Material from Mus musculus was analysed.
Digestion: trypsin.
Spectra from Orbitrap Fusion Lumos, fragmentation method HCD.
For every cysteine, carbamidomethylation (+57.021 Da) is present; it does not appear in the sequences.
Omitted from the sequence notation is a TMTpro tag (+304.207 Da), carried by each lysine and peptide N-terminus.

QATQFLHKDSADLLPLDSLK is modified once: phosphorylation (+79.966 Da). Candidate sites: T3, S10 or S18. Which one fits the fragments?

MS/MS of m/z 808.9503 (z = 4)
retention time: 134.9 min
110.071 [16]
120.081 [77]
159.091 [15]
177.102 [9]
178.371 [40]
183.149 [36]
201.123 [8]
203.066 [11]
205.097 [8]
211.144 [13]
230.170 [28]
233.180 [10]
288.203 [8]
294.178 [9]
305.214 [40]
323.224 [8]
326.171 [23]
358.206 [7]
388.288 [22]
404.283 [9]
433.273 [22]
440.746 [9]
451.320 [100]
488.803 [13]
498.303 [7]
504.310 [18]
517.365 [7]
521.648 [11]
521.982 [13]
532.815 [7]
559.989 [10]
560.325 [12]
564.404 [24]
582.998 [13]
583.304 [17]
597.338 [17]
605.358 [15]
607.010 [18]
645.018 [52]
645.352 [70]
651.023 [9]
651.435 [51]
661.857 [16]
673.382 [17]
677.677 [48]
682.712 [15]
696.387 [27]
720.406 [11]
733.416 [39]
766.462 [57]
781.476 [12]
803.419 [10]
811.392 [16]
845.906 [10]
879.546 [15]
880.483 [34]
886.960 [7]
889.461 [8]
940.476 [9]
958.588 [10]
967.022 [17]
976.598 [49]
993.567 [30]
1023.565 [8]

S10 fits b(4) at 733.416, b(5) at 880.483 and b(6) at 993.567; the alternative, T3, fails to. What is seen for y(3) at 651.435, y(4) at 766.462 and y(6) at 976.598 fits S10 and does not fit S18. QATQFLHKDS(+79.97)ADLLPLDSLK, modified at S10.

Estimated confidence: firm
Peaks accounted for: y(1) (451.320), y(2) (564.404), y(3) (651.435), y(4) (766.462), y(5) (879.546), y(6) (976.598), y(6)++ (488.803), b(1) (433.273), b(2) (504.310), b(3) (605.358), b(4) (733.416), b(5) (880.483), b(6) (993.567), b(8)+++ (521.648), b(9)+++ (559.989), b(12)+++ (677.677), y(6)-H2O (958.588), b(12)-H3PO4++ (967.022), b(13)-H3PO4++ (1023.565), int(LP-CO) (183.149), int(SL) (201.123), int(DS) (203.066), int(LP) (211.144), int(PLD) (326.171), imm H (110.071), imm F (120.081), intact tag (305.214), b(8)+++ isotope (521.982), b(9)+++ isotope (560.325)